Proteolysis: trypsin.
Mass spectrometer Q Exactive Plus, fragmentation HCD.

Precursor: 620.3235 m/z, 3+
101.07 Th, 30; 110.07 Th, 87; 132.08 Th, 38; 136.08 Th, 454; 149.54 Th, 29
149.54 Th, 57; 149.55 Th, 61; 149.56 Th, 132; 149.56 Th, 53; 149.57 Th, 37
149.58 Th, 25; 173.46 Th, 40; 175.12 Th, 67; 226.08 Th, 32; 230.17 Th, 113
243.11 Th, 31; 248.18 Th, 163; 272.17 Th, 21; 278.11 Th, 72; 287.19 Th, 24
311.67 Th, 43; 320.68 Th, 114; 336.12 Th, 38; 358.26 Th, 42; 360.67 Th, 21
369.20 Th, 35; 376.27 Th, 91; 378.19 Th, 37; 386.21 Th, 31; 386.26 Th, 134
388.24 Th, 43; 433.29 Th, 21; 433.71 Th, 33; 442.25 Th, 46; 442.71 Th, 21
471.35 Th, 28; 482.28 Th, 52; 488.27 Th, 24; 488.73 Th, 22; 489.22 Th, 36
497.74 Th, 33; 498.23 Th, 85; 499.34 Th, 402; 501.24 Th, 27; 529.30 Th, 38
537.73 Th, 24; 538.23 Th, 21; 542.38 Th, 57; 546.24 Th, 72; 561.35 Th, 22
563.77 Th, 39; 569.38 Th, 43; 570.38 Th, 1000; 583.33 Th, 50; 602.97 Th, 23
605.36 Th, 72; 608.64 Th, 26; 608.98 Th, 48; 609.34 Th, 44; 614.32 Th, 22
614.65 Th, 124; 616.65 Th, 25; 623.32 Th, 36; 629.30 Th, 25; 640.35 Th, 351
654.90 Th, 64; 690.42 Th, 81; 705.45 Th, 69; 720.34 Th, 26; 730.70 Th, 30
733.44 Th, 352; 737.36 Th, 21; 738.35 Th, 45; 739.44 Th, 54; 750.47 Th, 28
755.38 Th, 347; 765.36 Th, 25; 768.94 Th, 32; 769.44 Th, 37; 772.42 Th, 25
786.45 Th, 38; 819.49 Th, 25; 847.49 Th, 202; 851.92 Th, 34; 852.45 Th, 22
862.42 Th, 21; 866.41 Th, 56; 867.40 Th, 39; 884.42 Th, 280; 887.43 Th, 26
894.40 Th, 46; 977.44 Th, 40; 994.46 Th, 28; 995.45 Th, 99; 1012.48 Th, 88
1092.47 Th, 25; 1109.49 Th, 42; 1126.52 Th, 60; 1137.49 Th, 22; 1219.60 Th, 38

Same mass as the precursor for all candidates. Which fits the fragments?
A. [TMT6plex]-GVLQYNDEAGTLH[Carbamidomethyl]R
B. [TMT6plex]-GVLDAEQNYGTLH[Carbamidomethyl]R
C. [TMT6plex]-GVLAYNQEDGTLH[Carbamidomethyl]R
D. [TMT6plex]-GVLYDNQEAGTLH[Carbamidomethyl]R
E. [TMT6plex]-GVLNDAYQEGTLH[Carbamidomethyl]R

Answer: C
Matched b and y ions: 11 for A, 11 for B, 20 for C, 11 for D and 11 for E.

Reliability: high, 90%
Fragment matches: 101.07 -> immonium Q, 110.07 -> immonium H, 136.08 -> immonium Y, 175.12 -> y_1, 230.17 -> cleaved tag, 243.11 -> internal-NQ, 278.11 -> internal-YN, 287.19 -> b_1, 311.67 -> y_5-H2O 2+, 320.68 -> y_5 2+, 358.26 -> a_2, 369.20 -> y_2, 378.19 -> y_6 2+, 386.26 -> b_2, 433.71 -> y_7-H2O 2+, 442.71 -> y_7 2+, 471.35 -> a_3, 482.28 -> y_3, 497.74 -> y_8-H2O 2+, 498.23 -> y_8-NH3 2+, 499.34 -> b_3, 542.38 -> a_4, 563.77 -> y_9 2+, 570.38 -> b_4, 583.33 -> y_4, 614.32 -> prec-H2O 3+, 614.65 -> prec-NH3 3+, 623.32 -> y_5-NH3, 640.35 -> y_5, 705.45 -> a_5, 733.44 -> b_5, 738.35 -> y_6-NH3, 755.38 -> y_6, 819.49 -> a_6, 847.49 -> b_6, 866.41 -> y_7-H2O, 867.40 -> y_7-NH3, 884.42 -> y_7, 994.46 -> y_8-H2O, 995.45 -> y_8-NH3, 1012.48 -> y_8, 1109.49 -> y_9-NH3, 1126.52 -> y_9, 1219.60 -> b_9